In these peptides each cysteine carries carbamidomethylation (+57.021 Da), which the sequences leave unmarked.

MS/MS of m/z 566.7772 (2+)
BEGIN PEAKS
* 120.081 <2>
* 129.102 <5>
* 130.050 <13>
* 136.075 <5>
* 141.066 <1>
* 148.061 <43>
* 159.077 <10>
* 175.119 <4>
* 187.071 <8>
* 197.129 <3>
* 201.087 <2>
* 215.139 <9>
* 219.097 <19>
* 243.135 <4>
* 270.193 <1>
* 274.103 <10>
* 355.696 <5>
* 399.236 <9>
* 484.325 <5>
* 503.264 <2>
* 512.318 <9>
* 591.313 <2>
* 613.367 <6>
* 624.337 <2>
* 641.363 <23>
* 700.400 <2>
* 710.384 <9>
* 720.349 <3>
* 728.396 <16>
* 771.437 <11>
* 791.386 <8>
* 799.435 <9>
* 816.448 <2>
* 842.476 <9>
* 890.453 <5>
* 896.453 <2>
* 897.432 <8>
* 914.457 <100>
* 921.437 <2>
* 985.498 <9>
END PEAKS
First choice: RLELESADAE
Assignment confidence: 99%
Molecular formula: C46H77N13O20
Theoretical neutral mass: 1131.5408 Da
Mass error: -0.8 ppm
Intensity explained: 87%
Bonds covered: 8 of 9
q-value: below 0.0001
Protein: BAC19.9 (Q9FYW7)
Protein positions: 344-353
Measured neutral mass: 1131.540 Da
Ion assignments:
BEGIN PEAKS
* 120.081 <2> <?>
* 129.102 <5> <?>
* 130.050 <13> <y1-H2O>
* 136.075 <5> <?>
* 141.066 <1> <internal SA-H2O>
* 148.061 <43> <y1>
* 159.077 <10> <internal SA>
* 175.119 <4> <?>
* 187.071 <8> <internal AD>
* 197.129 <3> <?>
* 201.087 <2> <y2-H2O>
* 215.139 <9> <internal LE-CO>
* 219.097 <19> <y2>
* 243.135 <4> <internal LE>
* 270.193 <1> <b2>
* 274.103 <10> <internal SAD>
* 355.696 <5> <b6-H2O(2+)>
* 399.236 <9> <b3>
* 484.325 <5> <a4>
* 503.264 <2> <?>
* 512.318 <9> <b4>
* 591.313 <2> <?>
* 613.367 <6> <a5>
* 624.337 <2> <b5-NH3>
* 641.363 <23> <b5>
* 700.400 <2> <a6>
* 710.384 <9> <b6-H2O>
* 720.349 <3> <?>
* 728.396 <16> <b6>
* 771.437 <11> <a7>
* 791.386 <8> <?>
* 799.435 <9> <b7>
* 816.448 <2> <?>
* 842.476 <9> <?>
* 890.453 <5> <?>
* 896.453 <2> <b8-H2O>
* 897.432 <8> <b8-NH3>
* 914.457 <100> <b8>
* 921.437 <2> <?>
* 985.498 <9> <b9>
END PEAKS

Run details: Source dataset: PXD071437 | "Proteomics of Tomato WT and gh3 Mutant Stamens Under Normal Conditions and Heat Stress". Species: Solanum lycopersicum. Proteomes of tomato Micro-Tom wild type and gh3 mutant stamens are compared. Stamens from 10 mm buds were sampled under normal conditions and after 5 days of heat stress. The design tests genotype and heat effects. Conditions of this sample: strain: Micro-Tom; material: stamens from 10 mm floral buds. Proteolysis was carried out with trypsin. Instrument used: Q Exactive.